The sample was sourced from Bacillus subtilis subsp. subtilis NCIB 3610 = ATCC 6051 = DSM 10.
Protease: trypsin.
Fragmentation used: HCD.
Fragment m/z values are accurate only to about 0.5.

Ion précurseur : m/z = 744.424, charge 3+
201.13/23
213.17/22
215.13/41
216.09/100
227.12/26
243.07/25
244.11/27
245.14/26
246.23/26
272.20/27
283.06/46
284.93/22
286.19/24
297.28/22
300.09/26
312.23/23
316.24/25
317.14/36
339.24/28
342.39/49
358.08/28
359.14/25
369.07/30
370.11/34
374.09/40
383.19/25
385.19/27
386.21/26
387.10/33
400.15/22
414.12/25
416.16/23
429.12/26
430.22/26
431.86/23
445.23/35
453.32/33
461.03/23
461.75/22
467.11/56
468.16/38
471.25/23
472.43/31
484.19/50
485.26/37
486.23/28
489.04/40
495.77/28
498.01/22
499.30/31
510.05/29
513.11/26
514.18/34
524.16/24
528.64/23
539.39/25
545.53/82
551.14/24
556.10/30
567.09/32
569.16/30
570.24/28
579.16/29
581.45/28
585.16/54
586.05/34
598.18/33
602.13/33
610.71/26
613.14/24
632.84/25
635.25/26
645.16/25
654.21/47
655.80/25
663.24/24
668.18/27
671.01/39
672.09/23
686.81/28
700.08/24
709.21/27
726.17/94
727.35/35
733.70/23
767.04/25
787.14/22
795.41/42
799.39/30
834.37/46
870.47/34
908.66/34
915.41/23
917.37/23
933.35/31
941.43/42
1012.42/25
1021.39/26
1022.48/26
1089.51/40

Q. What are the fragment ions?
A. 216.09 = a3, 244.11 = b3, 339.24 = b4-H2O, 416.16 = y4, 585.16 = b6, 795.41 = y7, 908.66 = b17++ or y8, 1012.42 = b10

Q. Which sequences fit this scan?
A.
1) DGALDLVITNVVLLDYTGIVK (0.99)

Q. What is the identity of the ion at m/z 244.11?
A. m/z 244.11 is assigned as b3, that is, the first 3 residues (DGA), charge 1+.

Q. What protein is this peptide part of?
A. Urease subunit alpha (ureC, P77837), residues 64 to 84.

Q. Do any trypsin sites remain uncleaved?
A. No missed cleavages.

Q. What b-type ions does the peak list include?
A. b3, b6 and b10.